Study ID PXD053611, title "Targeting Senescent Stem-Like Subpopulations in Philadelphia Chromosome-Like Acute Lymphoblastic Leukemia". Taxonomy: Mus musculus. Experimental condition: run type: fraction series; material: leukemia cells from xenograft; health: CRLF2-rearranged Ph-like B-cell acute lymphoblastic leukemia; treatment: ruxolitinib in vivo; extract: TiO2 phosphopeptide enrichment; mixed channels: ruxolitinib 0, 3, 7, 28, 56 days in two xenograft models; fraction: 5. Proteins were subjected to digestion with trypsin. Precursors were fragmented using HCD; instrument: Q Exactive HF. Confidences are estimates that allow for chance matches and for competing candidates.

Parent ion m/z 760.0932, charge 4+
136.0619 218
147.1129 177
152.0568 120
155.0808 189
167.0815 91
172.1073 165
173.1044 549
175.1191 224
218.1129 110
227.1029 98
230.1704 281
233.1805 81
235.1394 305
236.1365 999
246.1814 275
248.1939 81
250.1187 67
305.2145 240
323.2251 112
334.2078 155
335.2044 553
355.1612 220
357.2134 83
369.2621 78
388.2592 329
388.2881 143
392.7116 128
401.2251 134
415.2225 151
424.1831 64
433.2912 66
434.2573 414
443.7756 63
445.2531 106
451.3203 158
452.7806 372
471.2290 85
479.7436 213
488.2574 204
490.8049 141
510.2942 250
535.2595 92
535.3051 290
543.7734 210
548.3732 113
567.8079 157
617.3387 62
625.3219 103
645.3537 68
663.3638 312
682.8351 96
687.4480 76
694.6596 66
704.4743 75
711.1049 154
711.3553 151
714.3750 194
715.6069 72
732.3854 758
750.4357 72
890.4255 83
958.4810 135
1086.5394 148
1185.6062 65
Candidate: [TMTpro]-K[TMTpro]QES[Phospho]S[Phospho]DDDDDDDEAPK[TMTpro]R - almost certain
Mods: a TMTpro tag on the N-terminus, a TMTpro tag on K1, phosphorylation on S4, phosphorylation on S5 and a TMTpro tag on K16; Chemical formula: C99[13C]21H194N26[15N]6O54P2; Theoretical neutral mass: 3036.3420 Da; Matched intensity: 18%; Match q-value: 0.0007; From protein: Chromodomain-helicase-DNA-binding protein 2 (Chd2, E9PZM4); Position in protein: 204-220
Fragment matches:
175.1191 y1
305.2145 cleaved tag
369.2621 b1++
388.2592 y4++
433.2912 b2++
443.7756 y5-H2O++
452.7806 y5++
510.2942 y6++
567.8079 y7++
625.3219 y8++
682.8351 y9++
687.4480 y3-NH3
704.4743 y3